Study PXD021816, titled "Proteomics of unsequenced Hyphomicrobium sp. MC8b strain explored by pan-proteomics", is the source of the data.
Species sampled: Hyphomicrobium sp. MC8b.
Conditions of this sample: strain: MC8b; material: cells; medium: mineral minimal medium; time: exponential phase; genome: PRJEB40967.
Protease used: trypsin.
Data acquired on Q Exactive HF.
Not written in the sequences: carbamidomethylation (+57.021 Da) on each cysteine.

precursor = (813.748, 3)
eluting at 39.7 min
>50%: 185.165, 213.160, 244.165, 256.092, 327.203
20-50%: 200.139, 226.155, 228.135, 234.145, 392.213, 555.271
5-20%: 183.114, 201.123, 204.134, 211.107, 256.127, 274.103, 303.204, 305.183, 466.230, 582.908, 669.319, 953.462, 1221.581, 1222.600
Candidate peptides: {"VINISSINGQKGQM[+15.9949]GQVNYSASK": "highly likely, 90%"}
Modifications: oxidation on M14
Share of listed intensity explained: 63%
Cleavages seen: 8 of 22
Fragment annotation: 234.145 (y2 +SK) | 305.183 (y3 +A) | 392.213 (y4 +S) | 555.271 (y5 +Y) | 669.319 (y6 +N) | 953.462 (y9 +GQV) | 213.160 (b2 +VI) | 327.203 (b3 +N) | 1221.581 (y12-CH4SO) | 185.165 (a2) | 183.114 (int. IS-H2O) | 200.139 (int. IN-CO) | 201.123 (int. IS) | 228.135 (int. IN)